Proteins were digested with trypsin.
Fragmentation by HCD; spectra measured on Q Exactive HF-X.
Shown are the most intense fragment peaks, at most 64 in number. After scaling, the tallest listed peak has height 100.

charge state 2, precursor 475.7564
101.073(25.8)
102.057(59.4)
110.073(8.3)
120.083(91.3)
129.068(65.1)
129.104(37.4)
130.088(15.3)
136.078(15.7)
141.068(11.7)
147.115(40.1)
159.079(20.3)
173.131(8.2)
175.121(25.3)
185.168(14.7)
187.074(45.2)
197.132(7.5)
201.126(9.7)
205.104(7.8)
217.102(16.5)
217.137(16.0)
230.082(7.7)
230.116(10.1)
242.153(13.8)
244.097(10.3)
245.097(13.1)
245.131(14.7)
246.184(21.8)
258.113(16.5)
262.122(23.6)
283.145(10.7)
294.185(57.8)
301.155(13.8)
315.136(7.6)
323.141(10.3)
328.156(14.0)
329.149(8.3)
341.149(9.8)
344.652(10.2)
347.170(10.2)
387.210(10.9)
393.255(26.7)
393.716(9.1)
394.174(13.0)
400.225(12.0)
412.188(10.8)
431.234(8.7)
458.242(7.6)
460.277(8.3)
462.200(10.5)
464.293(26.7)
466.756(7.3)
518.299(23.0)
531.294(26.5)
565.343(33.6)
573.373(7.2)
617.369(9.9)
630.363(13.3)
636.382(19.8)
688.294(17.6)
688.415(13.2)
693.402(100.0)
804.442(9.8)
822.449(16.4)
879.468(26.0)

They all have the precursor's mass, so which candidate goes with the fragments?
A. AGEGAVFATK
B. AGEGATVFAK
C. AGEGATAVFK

C, AGEGATAVFK. Matched fragment ions of the b and y series: 9 for A, 10 for B and 12 for C.

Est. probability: 99%
Ion assignments: 693.40 y(7), 120.08 imm F, 129.07 b(2), 102.06 imm E, 294.19 y(2), 187.07 GE internal, 147.12 y(1), 129.10 y(1)-H2O, 565.34 y(5), 464.29 y(4), 393.26 y(3), 879.47 y(9), 101.07 a(2), 159.08 GE-CO internal, 636.38 y(6), 258.11 b(3), 822.45 y(8), 130.09 y(1)-NH3, 301.16 GATA internal, 244.10 GEG internal, 230.12 a(3), 804.44 y(8)-H2O, 431.23 y(9)-H2O(2+), 315.14 b(4), 466.76 precursor-H2O(2+)